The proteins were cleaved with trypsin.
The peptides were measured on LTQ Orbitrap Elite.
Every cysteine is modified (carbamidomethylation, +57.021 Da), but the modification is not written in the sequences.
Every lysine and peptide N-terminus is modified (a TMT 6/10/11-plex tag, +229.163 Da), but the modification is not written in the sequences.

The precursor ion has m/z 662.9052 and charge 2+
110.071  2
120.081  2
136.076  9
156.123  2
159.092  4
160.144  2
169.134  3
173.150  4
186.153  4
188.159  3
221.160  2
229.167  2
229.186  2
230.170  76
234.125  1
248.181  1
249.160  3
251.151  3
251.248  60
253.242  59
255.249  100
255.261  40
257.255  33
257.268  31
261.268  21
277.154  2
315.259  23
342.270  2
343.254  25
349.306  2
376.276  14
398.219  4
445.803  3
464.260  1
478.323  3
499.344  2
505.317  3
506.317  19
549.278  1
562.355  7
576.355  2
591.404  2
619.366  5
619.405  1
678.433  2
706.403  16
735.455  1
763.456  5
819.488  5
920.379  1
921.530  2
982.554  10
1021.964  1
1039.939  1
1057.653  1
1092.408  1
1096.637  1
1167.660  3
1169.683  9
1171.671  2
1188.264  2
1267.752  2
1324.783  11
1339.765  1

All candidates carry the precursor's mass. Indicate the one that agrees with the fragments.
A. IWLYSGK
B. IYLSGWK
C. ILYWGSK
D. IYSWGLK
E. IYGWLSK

Answer B: IYLSGWK. Ion types: b and y; matched: 3 for A, 9 for B, 5 for C, 5 for D and 5 for E.

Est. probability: 0.99
Peaks accounted for:
136.076 → imm Y
159.092 → imm W
230.170 → cleaved tag
315.259 → a1
343.254 → b1
376.276 → y1
478.323 → a2
506.317 → b2
562.355 → y2
591.404 → a3
619.405 → b3
706.403 → y4
735.455 → a5
763.456 → b5
819.488 → y5
982.554 → y6